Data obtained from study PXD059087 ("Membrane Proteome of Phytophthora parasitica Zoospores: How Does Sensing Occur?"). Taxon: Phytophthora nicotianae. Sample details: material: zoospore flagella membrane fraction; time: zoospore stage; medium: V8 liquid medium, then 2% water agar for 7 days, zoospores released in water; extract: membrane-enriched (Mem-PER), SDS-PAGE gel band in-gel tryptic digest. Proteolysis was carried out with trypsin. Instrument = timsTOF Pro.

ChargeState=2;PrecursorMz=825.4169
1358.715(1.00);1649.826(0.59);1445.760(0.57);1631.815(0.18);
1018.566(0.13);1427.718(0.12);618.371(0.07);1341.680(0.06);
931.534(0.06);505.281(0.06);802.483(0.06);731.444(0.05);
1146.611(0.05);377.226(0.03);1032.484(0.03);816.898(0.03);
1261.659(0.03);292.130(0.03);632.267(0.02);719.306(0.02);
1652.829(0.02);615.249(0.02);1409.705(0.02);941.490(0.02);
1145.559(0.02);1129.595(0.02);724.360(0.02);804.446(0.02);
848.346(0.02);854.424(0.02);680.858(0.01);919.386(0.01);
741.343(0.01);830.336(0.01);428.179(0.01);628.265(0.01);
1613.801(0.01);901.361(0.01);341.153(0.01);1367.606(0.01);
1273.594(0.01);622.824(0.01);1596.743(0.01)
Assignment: GFSPDQSEAILQVMK [confident]
Precursor error: +3.7 ppm
Backbone bonds with an ion: 11 of 14
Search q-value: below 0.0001
Precursor neutral mass: 1648.819 Da
Matched peaks: y3 (377.23), y4 (505.28), y5 (618.37), y6 (731.44), y7 (802.48), y8 (931.53), y9 (1018.57), y10 (1146.61), y11 (1261.66), y12 (1358.72), y13 (1445.76), b3 (292.13), b6 (632.27), b7 (719.31), b8 (848.35), b9 (919.39), b10 (1032.48), b11 (1145.56), b12 (1273.59), y10-NH3 (1129.60), y11-NH3^2+ (622.82), y12-NH3 (1341.68), y13-H2O (1427.72), b6-NH3 (615.25), b8-H2O (830.34), b9-H2O (901.36), precursor-NH3^2+ (816.90), precursor (1649.83), SPDQ internal (428.18), PDQSEA internal (628.27)